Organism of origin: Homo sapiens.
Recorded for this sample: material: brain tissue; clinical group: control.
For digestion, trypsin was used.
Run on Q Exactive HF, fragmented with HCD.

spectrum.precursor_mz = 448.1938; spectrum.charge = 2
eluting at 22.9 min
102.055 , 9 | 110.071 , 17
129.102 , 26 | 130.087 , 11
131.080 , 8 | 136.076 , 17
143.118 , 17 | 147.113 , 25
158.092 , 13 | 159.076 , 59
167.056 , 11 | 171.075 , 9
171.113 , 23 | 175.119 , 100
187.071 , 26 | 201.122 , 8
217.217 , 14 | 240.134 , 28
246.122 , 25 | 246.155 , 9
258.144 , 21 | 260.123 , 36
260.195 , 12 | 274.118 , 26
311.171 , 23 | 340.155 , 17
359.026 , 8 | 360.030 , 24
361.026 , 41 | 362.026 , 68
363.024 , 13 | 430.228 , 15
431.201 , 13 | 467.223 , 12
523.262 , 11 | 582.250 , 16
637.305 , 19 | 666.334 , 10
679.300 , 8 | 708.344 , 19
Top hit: ESPDYER
Certainty: near certain
Calculated mass: 894.3719 Da
Precursor error: +1.3 ppm
Bonds covered: 4 of 6
Source protein: Aldehyde dehydrogenase family 3 member A2 (ALDH3A2, P51648)
Observed mass: 894.373 Da
Residues whose order the peaks leave open: E1-S2, Y5-E6
Peak identities: {"102.055": "a1+", "136.076": "imm Y", "158.092": "y1-NH3+", "175.119": "y1+", "340.155": "y5++", "467.223": "y3+", "582.250": "y4+", "679.300": "y5+"}